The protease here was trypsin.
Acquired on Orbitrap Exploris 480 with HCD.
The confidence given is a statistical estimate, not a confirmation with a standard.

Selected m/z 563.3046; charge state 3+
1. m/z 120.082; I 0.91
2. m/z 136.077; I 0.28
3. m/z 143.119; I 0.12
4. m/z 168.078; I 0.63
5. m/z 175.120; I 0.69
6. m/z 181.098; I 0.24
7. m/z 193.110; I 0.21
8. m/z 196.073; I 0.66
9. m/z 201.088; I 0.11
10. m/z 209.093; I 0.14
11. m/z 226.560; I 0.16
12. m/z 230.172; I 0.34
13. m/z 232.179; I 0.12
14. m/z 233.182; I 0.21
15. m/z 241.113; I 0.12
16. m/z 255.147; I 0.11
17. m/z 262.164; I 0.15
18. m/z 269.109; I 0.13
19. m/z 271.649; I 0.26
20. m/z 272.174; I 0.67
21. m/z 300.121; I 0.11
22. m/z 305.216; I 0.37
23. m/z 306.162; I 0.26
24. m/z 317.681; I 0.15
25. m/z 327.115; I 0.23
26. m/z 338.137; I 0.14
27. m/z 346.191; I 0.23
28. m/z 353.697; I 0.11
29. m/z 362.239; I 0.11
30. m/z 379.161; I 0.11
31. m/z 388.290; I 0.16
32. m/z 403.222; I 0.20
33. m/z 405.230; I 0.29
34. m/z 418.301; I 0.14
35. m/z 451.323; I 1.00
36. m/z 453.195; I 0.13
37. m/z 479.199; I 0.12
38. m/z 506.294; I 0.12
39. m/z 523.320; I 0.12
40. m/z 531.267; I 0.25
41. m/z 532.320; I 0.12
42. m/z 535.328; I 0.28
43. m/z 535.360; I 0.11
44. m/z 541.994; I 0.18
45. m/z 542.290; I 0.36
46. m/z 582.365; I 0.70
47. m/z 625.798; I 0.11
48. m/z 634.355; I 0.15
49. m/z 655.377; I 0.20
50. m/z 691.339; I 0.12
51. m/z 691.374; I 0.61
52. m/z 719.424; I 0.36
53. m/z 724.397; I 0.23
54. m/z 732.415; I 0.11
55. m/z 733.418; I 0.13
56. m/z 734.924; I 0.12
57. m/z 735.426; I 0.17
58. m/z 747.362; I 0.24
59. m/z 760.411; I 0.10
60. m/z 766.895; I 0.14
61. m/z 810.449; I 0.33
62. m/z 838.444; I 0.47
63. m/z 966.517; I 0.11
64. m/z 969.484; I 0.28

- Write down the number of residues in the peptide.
  A total of 9 residues.

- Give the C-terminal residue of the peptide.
  Residue: lysine (K).

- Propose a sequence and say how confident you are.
  (tmtpro)-SNQGFMHMK(tmtpro)
Match confidence: 0.99

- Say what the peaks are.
  451.323: y1
120.082: imm F
582.365: y2
691.374: b4
838.444: b5
305.216: cleaved tag
719.424: y3
810.449: a5
969.484: b6
634.355: b3
506.294: b2

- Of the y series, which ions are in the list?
  y1, y2 and y3.

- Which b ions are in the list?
  b2, b3, b4, b5 and b6.